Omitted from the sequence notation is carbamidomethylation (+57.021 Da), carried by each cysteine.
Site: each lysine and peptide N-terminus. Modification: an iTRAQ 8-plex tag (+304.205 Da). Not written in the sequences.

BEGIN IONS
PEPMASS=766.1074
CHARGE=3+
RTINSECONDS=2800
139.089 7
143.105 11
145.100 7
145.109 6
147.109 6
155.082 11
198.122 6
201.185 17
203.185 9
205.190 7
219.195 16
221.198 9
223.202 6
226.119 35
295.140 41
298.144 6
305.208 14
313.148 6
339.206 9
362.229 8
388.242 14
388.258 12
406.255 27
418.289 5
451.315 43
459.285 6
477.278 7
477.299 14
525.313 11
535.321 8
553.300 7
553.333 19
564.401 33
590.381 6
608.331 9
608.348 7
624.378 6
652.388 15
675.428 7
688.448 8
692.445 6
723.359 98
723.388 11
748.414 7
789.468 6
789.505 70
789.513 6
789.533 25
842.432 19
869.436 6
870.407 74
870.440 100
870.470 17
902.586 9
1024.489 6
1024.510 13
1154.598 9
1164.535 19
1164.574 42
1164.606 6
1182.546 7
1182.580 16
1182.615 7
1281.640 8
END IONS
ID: TAMDFPGASVILPQLK (confidence 99%)
Formula: C91[13C]14H174N24[15N]2O28S | Calculated mass: 2295.3122 Da | Mass error: -5.1 ppm | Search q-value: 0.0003 | Protein match: Aminomethyltransferase (AMT, A0ABI7ZV58) | Location: 298-313 | Residues whose order the peaks leave open: P6-G7, A8-S9, P13-Q14
Assigned peaks: internal-PGA = 226.119, internal-PGAS = 313.148, b1 = 406.255, y1 = 451.315, b2-H2O = 459.285, b2 = 477.299, y2 = 564.401, b3 = 608.331, y3-NH3 = 675.428, b4 = 723.359, y4 = 789.513, a5 = 842.432, b5 = 870.440, y5 = 902.586, b7 = 1024.510, b9-H2O = 1164.574, b9 = 1182.580, b10 = 1281.640

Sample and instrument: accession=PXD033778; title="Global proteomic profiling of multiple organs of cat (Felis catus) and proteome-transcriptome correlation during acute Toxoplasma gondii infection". Sample: Felis catus. Tissue lysed in urea/thiourea, trypsin digestion, 8-plex iTRAQ labelling, SCX into 20 fractions, nanoLC on C18, TripleTOF 5600 data-dependent acquisition. Recorded for this sample: time: 7 days post-infection. Cleavage enzyme: trypsin. Instrument used: TripleTOF 5600.